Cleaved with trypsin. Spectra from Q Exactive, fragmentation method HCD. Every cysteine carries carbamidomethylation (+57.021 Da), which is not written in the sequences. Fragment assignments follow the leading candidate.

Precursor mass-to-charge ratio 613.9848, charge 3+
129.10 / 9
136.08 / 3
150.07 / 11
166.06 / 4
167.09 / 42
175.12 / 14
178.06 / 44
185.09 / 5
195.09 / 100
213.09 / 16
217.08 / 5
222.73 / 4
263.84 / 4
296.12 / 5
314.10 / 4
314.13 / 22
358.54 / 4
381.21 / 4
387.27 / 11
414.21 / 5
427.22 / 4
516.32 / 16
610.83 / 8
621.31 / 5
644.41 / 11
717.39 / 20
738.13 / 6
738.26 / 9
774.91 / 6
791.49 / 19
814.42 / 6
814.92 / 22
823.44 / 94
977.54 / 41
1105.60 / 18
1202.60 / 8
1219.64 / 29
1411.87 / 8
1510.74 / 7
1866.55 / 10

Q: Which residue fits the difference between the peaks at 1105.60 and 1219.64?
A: Gap 114.04: asparagine (N), residue mass 114.04.

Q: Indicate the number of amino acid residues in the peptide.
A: It contains 16 residues.

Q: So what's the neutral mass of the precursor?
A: Neutral mass: 1838.933 Da; formula: (m/z − 1.00728) × 3.

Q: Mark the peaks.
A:
  175.12 y(1)
  387.27 y(3)
  516.32 y(4)
  644.41 y(5)
  791.49 y(6)
  977.54 y(8)
  1105.60 y(9)
  1219.64 y(10)
  717.39 y(12)(2+)
  774.91 y(13)(2+)
  823.44 y(14)(2+)
  195.09 b(2)
  621.31 b(6)
  814.42 y(14)-H2O(2+)
  814.92 y(14)-NH3(2+)
  167.09 a(2)
  185.09 int(PD-CO)
  213.09 int(PD)
  217.08 int(DT)
  296.12 int(PDT-H2O)
  314.13 int(PDT)
  427.22 int(PDTL)

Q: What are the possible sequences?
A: {"GHPDTLNQGEFKELVR": "99%"}

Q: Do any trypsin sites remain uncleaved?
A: 1 left uncut: after K12.

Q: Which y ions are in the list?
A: y1, y3, y4, y5, y6, y8, y9, y10, y12, y13 and y14.

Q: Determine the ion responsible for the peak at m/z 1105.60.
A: m/z 1105.60 corresponds to y(9), i.e. the last 9 residues (QGEFKELVR), charge 1+.

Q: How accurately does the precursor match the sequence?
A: The theoretical value, m/z 613.9831, yields a relative error of +2.7 ppm.